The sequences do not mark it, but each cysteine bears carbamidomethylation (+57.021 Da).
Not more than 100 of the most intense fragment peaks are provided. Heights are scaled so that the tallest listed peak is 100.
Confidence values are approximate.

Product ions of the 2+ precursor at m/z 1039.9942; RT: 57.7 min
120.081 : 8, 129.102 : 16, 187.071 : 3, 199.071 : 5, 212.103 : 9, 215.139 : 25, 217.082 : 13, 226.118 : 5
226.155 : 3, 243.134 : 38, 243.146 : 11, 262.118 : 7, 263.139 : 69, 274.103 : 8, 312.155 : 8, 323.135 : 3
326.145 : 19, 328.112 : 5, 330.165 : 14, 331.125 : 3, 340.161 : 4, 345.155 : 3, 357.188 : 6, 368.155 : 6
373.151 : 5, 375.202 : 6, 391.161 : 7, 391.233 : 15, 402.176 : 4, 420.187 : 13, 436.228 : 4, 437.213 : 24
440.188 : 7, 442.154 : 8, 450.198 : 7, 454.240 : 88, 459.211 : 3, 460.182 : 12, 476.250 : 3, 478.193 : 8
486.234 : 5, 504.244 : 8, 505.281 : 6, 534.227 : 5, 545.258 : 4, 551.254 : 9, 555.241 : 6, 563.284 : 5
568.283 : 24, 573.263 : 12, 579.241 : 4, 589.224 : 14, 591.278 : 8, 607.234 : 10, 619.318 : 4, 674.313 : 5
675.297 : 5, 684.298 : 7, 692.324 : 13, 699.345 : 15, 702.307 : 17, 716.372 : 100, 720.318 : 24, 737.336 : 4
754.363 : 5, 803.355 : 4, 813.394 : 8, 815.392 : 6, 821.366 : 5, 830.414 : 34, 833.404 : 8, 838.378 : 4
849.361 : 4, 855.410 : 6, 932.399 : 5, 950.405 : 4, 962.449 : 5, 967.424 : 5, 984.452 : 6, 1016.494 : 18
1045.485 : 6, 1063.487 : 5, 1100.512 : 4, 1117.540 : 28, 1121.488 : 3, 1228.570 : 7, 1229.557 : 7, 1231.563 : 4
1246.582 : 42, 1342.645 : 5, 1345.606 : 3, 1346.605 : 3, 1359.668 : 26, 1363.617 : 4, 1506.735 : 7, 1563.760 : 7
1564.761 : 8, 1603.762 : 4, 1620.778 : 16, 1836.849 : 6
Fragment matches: y2 at 263.139; y3 at 391.233; y4 at 505.281; y5 at 619.318; y6 at 716.372; y7 at 830.414; y8 at 1016.494; y9 at 1117.540; y10 at 1246.582; y11 at 1359.668; y12 at 1506.735; y13 at 1563.760; y14 at 1620.778; y16 at 1836.849; b2 at 243.134; b3 at 330.165; b4 at 459.211; b7 at 720.318; b8 at 833.404; b9 at 962.449; b10 at 1063.487; b12 at 1363.617; y6-17 at 699.345; y7-17 at 813.394; y9-17 at 1100.512; y10-18 at 1228.570; y10-17 at 1229.557; y11-17 at 1342.645; y14-17 at 1603.762; b3-18 at 312.155; b6-18 at 555.241; b7-18 at 702.307; b8-18 at 815.392; b10-18 at 1045.485; b11-18 at 1231.563; b12-18 at 1345.606; a2 at 215.139; a7 at 692.324; int EG at 187.071; int ES-18 at 199.071; int NP at 212.103; int ES at 217.082; int KP at 226.155; int NK at 243.146; int GGF at 262.118; int SEG at 274.103; int NPN at 326.145; int SEGG at 331.125; int NNK at 357.188; int GGFI at 375.202; int EGGF at 391.161; int TWN at 402.176; int NPNN at 440.188; int PNNK at 454.240; immonium F at 120.081; b12-18 M+1 at 1346.605; y13 M+1 at 1564.761
ID: IESEGGFIETWNPNNKPF, high
PTMs: none | Elemental formula: C95H135N23O30 | Calculated monoisotopic mass: 2077.9745 Da | Precursor error: -0.3 ppm | Matched intensity: 73% | Bonds covered: 15 of 17 | Observed mass: 2077.974 Da | Peptide ends: one end was not made by the enzyme | Residues whose order the peaks leave open: I1-E2, P17-F18

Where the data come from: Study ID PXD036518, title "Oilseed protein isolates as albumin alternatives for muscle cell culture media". Sample details: organism: Glycine max; material: soybean protein isolate; extract: alkaline extraction, acid precipitation, soluble at pH 7.2, ultrafiltration 3 kDa. Proteins were cut into peptides with trypsin. Spectra from Orbitrap Exploris 480, fragmentation method HCD.